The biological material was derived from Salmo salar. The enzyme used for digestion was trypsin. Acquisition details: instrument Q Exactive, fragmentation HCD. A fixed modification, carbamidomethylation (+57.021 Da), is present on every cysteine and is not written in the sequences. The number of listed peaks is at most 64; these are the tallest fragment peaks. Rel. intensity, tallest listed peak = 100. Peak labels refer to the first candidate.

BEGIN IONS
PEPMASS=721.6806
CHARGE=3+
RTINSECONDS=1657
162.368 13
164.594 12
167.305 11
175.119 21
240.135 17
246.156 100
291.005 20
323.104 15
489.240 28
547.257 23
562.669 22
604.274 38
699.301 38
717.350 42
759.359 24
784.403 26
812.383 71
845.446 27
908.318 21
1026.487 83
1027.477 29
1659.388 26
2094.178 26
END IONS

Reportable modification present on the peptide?
No, none.

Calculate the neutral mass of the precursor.
Computed: 2162.020 Da. Method: (m/z − 1.00728) × 3.

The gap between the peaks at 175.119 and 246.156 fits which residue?
It works out to 71.037, which fits alanine (A) (residue mass 71.037).

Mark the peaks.
175.119 y1 +R, 246.156 y2 +A, 489.240 y4 +QD, 604.274 y5 +D, 717.350 y6 +I, 845.446 y7 +K, 699.301 b6, 812.383 b7 +I, 1026.487 b9 +VD

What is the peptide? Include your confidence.
RDEPSNIVDYEKIDQDAR [secure]

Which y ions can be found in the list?
y1, y2, y4, y5, y6 and y7.

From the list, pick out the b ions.
b6, b7 and b9.

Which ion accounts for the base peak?
The ion y2 accounts for m/z 246.156: the last 2 residues (AR), charge 1+.